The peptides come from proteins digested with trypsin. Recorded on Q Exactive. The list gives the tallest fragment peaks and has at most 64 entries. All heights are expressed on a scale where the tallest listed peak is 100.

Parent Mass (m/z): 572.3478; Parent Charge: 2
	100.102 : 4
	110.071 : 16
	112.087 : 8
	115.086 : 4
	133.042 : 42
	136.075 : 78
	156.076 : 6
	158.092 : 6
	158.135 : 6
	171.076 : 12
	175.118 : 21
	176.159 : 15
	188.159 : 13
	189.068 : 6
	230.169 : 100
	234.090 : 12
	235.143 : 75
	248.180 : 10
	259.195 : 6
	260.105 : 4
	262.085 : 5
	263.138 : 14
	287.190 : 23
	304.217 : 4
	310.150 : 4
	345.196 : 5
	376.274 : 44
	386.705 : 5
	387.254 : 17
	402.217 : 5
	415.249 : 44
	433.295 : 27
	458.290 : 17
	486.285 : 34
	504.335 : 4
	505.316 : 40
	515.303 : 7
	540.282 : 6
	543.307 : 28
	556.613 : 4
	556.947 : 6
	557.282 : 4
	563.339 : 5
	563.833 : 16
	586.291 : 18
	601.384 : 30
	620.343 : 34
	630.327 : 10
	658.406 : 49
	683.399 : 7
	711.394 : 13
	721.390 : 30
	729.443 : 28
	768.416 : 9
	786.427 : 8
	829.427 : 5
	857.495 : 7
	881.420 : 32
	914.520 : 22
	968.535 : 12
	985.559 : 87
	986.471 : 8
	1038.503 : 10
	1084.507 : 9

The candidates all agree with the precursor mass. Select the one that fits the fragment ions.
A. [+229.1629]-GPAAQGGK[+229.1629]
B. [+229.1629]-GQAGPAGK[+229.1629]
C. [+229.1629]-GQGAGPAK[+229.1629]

Answer: B, [+229.1629]-GQAGPAGK[+229.1629]. Matched b and y fragment ions: 6 for A, 13 for B and 8 for C.

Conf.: almost certain
Annotated peaks: 376.274 y(1), 433.295 y(2), 504.335 y(3), 601.384 y(4), 658.406 y(5), 729.443 y(6), 857.495 y(7), 287.190 b(1), 415.249 b(2), 486.285 b(3), 543.307 b(4), 711.394 b(6), 768.416 b(7), 259.195 a(1), 387.254 a(2), 458.290 a(3), 683.399 a(6), 563.339 parent-H2O 2+, 563.833 parent-NH3 2+, 230.169 whole tag